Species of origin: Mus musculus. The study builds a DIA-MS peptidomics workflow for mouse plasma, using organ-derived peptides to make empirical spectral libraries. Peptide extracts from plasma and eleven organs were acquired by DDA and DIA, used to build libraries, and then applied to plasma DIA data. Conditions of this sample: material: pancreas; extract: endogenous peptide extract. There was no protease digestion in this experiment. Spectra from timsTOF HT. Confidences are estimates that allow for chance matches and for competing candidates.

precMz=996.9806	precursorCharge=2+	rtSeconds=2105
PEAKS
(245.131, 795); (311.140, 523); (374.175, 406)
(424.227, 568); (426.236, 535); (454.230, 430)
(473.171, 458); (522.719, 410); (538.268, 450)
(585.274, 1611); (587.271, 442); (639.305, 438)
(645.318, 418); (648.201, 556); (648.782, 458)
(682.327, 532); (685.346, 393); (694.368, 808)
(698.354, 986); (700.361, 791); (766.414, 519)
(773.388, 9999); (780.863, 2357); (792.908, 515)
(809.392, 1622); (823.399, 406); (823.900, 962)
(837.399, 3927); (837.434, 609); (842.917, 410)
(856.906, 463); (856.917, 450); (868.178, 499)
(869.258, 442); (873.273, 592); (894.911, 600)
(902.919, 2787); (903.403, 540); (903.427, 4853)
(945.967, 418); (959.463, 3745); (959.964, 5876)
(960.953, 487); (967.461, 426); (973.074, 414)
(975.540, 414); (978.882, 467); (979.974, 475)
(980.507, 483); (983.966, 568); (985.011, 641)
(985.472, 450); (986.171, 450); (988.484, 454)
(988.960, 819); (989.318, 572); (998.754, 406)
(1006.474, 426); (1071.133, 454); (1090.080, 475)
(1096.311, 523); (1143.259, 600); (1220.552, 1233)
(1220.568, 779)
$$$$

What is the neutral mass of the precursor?
1991.947 Da, calculated as (m/z − 1.00728) × 2.

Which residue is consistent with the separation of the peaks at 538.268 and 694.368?
Here the gap is 156.100, a match for arginine (R) with its residue mass of 156.101.

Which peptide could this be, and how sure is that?
1) FYLNRDPEGQPGGELMLG [0.99]

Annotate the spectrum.
245.131 [internal LM]; 311.140 [b2]; 374.175 [internal ELM]; 424.227 [b3]; 454.230 [internal PGGEL]; 538.268 [b4]; 585.274 [internal PGGELM]; 694.368 [b5]; 773.388 [y8]; 780.863 [b14++]; 809.392 [b6]; 837.399 [b15++]; 902.919 [b16++]; 903.427 [b16++ 13C]; 959.463 [b17++]; 959.964 [b17++ 13C]; 1220.568 [b10]

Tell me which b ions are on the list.
b2, b3, b4, b5, b6, b10, b14, b15, b16 and b17.